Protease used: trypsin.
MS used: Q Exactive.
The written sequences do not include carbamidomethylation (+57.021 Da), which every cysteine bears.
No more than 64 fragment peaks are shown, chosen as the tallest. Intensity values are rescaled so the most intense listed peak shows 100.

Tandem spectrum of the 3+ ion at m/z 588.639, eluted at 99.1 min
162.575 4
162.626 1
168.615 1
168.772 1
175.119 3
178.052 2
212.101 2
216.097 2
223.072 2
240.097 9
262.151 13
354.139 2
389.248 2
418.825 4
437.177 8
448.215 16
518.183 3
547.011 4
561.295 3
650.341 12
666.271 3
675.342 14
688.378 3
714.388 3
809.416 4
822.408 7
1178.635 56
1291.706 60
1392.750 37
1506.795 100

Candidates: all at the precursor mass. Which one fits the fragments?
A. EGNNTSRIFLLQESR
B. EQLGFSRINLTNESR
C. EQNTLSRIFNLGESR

C, peptide EQNTLSRIFNLGESR.

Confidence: secure, 99%
Assigned peaks:
- 175.119: y(1) +R
- 262.151: y(2) +S
- 448.215: y(4) +GE
- 561.295: y(5) +L
- 675.342: y(6) +N
- 822.408: y(7) +F
- 1178.635: y(10) +SRI
- 1291.706: y(11) +L
- 1392.750: y(12) +T
- 1506.795: y(13) +N
- 216.097: y(4)-NH3++
- 688.378: y(12)-NH3++
- 809.416: y(14)-NH3++
- 240.097: b(2)-H2O
- 354.139: b(3)-H2O
- 650.341: b(11)-NH3++